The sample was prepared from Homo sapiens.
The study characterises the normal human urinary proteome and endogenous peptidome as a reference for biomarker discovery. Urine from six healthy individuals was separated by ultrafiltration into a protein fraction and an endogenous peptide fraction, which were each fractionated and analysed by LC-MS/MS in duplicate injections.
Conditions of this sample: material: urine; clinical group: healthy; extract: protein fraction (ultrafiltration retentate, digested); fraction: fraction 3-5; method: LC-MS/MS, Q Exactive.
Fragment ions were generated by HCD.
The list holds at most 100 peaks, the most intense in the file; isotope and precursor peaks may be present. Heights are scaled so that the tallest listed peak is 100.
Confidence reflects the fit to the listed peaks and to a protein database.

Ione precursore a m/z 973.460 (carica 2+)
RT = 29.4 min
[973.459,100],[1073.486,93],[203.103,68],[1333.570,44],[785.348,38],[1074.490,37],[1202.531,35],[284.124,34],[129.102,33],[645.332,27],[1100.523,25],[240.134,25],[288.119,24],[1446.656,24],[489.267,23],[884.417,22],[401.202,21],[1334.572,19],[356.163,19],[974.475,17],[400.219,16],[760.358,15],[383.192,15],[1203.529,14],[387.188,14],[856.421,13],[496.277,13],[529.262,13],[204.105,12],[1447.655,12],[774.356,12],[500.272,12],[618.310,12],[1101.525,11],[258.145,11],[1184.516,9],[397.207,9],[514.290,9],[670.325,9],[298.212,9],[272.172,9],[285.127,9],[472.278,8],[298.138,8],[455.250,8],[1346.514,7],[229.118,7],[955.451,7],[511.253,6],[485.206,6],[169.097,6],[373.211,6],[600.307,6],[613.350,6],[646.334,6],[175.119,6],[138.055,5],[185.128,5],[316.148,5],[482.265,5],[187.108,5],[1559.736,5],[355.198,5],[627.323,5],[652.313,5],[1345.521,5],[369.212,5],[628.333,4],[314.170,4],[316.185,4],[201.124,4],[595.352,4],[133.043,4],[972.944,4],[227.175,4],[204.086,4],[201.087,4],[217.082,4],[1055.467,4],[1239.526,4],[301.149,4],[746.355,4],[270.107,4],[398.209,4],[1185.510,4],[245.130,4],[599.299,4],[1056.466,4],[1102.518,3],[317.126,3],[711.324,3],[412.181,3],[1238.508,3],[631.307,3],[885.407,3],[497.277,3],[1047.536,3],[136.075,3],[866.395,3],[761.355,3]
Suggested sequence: VSEALLMEPTDDGNTTPR - 99%
Mods: none
Molecular formula: C80H132N22O32S
Bonds covered: 11 of 17
Protein's organism: Homo sapiens
Order taken from the database: V1-S2, P9-D11, G13-T16
Fragment ions: 175.119 = y1 +R | 272.172 = y2 +P | 645.332 = y6 | 760.358 = y7 +D | 1073.486 = y10 +PTD | 1202.531 = y11 +E | 1333.570 = y12 +M | 1446.656 = y13 +L | 1559.736 = y14 +L | 187.108 = b2 +VS | 316.148 = b3 +E | 387.188 = b4 +A | 500.272 = b5 +L | 613.350 = b6 +L | 627.323 = y6-H2O | 1055.467 = y10-H2O | 1184.516 = y11-H2O | 169.097 = b2-H2O | 298.138 = b3-H2O | 482.265 = b5-H2O | 472.278 = a5 | 973.459 = p²⁺ | 270.107 = internal SEA-H2O | 288.119 = internal SEA | 298.212 = internal ALL | 314.170 = internal EAL | 401.202 = internal SEAL | 646.334 = y6+i | 761.355 = y7+i | 1056.466 = y10-H2O+i | 1074.490 = y10+i | 1185.510 = y11-H2O+i | 1203.529 = y11+i | 1334.572 = y12+i | 1447.655 = y13+i